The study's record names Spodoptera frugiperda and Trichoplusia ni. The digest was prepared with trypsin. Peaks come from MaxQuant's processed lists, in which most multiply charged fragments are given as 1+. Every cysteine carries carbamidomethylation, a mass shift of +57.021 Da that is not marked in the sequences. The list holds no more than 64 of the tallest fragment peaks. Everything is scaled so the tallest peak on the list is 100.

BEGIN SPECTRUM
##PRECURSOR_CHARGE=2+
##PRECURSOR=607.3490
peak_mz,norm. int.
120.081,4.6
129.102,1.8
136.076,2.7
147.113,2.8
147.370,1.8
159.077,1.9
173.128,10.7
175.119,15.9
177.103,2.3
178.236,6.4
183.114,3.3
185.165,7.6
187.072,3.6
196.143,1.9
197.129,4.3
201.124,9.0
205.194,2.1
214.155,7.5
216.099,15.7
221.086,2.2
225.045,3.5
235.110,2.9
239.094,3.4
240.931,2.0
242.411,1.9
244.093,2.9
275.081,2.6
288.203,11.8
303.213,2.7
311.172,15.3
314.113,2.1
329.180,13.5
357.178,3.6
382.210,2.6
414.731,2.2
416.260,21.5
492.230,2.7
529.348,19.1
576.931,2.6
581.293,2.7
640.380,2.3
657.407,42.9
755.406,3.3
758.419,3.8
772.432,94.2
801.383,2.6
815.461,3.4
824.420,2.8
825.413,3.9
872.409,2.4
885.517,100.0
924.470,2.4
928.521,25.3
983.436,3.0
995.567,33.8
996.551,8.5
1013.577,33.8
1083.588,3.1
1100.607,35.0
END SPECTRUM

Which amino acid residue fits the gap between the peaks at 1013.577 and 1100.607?
The observed gap, 87.030, agrees with the residue mass of serine (S), 87.032.

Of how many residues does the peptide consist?
It has 10 residues.

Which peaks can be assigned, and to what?
a(2) 173.128 | y(1) 175.119 | b(2)-18 183.114 | b(2) 201.124 | int(SQ) 216.099 | int(DQ) 244.093 | y(2) 288.203 | b(3)-18 311.172 | b(3) 329.180 | int(QLD) 357.178 | y(3) 416.260 | y(4) 529.348 | y(5)-17 640.380 | y(5) 657.407 | y(6)-17 755.406 | y(6) 772.432 | y(7) 885.517 | y(8)-18 995.567 | y(8)-17 996.551 | y(8) 1013.577 | y(9)-17 1083.588 | y(9) 1100.607

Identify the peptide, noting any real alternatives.
1. LSQLDQLQLR (almost certain)

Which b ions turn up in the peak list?
b2 and b3.